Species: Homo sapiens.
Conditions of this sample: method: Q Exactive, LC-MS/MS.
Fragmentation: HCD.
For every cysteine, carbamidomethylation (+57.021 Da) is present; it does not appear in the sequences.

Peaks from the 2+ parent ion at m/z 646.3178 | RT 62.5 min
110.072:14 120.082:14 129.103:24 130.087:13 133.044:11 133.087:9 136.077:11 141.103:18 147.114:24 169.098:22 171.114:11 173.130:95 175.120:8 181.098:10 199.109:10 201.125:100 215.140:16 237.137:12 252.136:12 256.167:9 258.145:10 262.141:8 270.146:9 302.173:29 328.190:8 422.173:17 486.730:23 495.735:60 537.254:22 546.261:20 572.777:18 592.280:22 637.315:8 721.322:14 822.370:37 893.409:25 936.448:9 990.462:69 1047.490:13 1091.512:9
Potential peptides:
#1 SLTPATEGLCN[Deamidated]K (prob. 99%)
Modified residues: deamidation on N11
Elemental formula: C53H90N14O21S
Error: +6.6 ppm
Cleavages seen: 9 of 11
Taxon: Homo sapiens
Measured neutral mass: 1290.621 Da
Order not fixed by the main ion series: S1-L2, G8-L9
Identified fragments:
* 129.103 = y1-18
* 130.087 = y1-17
* 133.044 = immonium C(cam)
* 141.103 = int(PA-28)
* 147.114 = y1
* 169.098 = int(PA)
* 171.114 = int(GL)
* 173.130 = a2
* 181.098 = int(TP-18)
* 199.109 = int(TP)
* 201.125 = b2
* 215.140 = int(LT)
* 252.136 = int(TPA-18)
* 262.141 = y2
* 270.146 = int(TPA)
* 302.173 = b3
* 422.173 = y3
* 486.730 = y9-18^2
* 495.735 = y9^2
* 537.254 = y10-18^2
* 546.261 = y10^2
* 592.280 = y5
* 637.315 = p-18^2
* 721.322 = y6
* 822.370 = y7
* 893.409 = y8
* 990.462 = y9
* 1091.512 = y10